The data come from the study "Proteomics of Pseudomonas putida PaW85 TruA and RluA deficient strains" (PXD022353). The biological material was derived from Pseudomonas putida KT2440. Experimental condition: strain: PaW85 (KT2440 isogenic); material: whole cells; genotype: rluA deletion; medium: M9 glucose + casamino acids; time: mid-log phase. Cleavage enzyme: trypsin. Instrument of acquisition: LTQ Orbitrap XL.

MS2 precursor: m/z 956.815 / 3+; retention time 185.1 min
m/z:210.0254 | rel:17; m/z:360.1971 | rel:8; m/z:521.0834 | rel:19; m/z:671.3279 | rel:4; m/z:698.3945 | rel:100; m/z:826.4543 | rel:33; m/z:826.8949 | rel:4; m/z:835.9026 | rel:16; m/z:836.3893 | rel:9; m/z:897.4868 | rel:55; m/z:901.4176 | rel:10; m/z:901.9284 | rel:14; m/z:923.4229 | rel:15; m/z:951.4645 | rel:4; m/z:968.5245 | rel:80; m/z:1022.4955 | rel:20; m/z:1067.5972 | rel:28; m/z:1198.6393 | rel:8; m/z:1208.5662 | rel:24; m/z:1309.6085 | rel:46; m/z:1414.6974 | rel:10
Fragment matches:
- 360.1971: y3
- 698.3945: y6
- 826.4543: y7
- 897.4868: y8
- 968.5245: y9
- 1067.5972: y10
- 1198.6393: y11
- 1414.6974: y13
- 671.3279: b12^2
- 835.9026: b15^2
- 901.4176: b16^2
- 826.8949: b15-18^2
Interpretation: NILHGDKESEAFLSEMVAAQPLQGQR (0.90)
Elemental formula: C123H198N36O41S
Explained intensity: 68%
From protein: Allantoinase (puuE, Q88F13)
Position in protein: 42-67
Precursor neutral mass: 2867.423 Da
Order not shown by the fragments: N1-F12, S14-E15, P21-Q23, G24-R26
Likely also present: AMDEGVTWVDSTVTGMGR, charge 2, m/z 956.43; its peaks: y9 923.4229, y10 1022.4955, y11 1208.5662, y12 1309.6085